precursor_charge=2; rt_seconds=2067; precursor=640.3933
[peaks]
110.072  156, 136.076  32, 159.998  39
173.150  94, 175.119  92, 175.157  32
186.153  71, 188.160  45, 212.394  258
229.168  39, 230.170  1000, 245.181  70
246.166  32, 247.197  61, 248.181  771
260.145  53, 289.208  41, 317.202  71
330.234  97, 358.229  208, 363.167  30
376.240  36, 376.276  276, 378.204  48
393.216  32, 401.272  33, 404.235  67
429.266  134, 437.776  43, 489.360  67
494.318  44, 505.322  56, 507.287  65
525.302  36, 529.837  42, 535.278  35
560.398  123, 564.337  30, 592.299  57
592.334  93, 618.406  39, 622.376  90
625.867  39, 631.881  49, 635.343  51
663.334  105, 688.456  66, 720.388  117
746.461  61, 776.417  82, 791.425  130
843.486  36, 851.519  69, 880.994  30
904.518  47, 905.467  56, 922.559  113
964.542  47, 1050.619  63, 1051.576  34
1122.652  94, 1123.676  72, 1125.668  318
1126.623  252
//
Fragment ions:
230.17 intact tag
376.28 y1
358.23 b1
429.27 b2
791.43 b5
560.40 y3
720.39 b4
922.56 y6
330.23 a1
592.33 b3
851.52 y5
489.36 y2
688.46 y4
631.88 precursor-NH3++
904.52 b6
401.27 a2
136.08 immonium Y
363.17 internal-AYQ
564.34 a3
Candidate: (tmt)-QAYQALK(tmt)
P(correct): 99%
Modified residues: a TMT 6/10/11-plex tag on the N-terminus and a TMT 6/10/11-plex tag on K7
Error: +1.5 ppm
Intensity explained: 41%
Protein's organism: Synechococcus elongatus
Stretches of unproven order: none
Apparently also in the isolation window: (tmt)-SSMGAIEK(tmt), charge 2, m/z 640.87; its peaks: b2 404.24, y2 505.32, b3 535.28, b4 592.30, y3 618.41, b5 663.33, y5 746.46, b6 776.42

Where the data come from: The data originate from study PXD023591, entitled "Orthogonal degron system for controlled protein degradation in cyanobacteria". Sample: Synechococcus elongatus PCC 7942 = FACHB-805. Acetone precipitation, TFE-assisted reduction/alkylation, trypsin/LysC digestion, C18 StageTip cleanup, TMT labelling and pooling; nanoLC C18 125-min gradient on Q Exactive HF-X, top-15 HCD DDA. The sample: strain: PCC 7942; method: TMT labelling, nanoLC-MS/MS Q Exactive HF-X, HCD DDA; mixed conditions: uninduced, 2 h induced, 4 h induced degron system (3 replicates each). The digest was prepared with trypsin.